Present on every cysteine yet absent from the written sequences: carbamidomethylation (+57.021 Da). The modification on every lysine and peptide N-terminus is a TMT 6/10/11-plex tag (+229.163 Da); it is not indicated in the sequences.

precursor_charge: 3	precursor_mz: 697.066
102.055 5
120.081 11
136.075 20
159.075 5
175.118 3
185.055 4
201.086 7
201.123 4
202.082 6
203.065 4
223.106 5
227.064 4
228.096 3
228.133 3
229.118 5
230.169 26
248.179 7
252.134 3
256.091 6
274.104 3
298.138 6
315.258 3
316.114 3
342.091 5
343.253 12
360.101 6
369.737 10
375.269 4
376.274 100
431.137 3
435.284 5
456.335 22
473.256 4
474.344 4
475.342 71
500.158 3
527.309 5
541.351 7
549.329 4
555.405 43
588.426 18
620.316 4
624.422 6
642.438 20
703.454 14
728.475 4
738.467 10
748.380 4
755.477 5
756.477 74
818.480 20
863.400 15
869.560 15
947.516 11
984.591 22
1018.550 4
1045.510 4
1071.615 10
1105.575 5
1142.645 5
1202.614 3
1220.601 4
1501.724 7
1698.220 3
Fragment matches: {"y1": 376.274, "y2": 475.342, "y3": 588.426, "y4": 703.454, "y5": 818.480, "y6": 947.516, "y7": 1018.550, "y8": 1105.575, "y9": 1220.601, "b1": 343.253, "b2": 456.335, "b3": 555.405, "b4": 642.438, "b5": 756.477, "b6": 869.560, "b7": 984.591, "b8": 1071.615, "b9": 1142.645, "b12": 1501.724, "y9-H2O": 1202.614, "b4-H2O": 624.422, "b5-H2O": 738.467, "a1": 315.258, "int. SA": 159.075, "int. DS-H2O": 185.055, "int. AE": 201.086, "int. ID-CO": 201.123, "int. SN": 202.082, "int. DS": 203.065, "int. NI": 228.133, "int. ID": 229.118, "int. DSA-H2O": 256.091, "int. DSA": 274.104, "int. AED": 316.114, "int. EDD-H2O": 342.091, "int. EDD": 360.101, "int. AEDD": 431.137, "immonium E": 102.055, "tag ion": 230.169}
Assignment: ILVSNIDSAEDDLVK 99%
PTMs: only the fixed ones
Chemical formula: C86[13C]8H159N19[15N]2O31
Calculated mass: 2088.1720 Da
Share of listed intensity explained: 80%
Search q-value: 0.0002
Protein: Nesprin-2 (SYNE2, A0A8V0YVI8)
Position in protein: 3511-3525
Organism: Gallus gallus
Stretches of unproven order: none

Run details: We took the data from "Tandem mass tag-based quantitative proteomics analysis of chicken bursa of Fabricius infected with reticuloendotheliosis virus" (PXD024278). The sample was sourced from Gallus gallus. Sample conditions: strain: specific-pathogen-free chicken; material: bursa of Fabricius; fraction: 5. Digestion enzyme: trypsin. Note that the data were acquired on Q Exactive Plus with HCD fragmentation.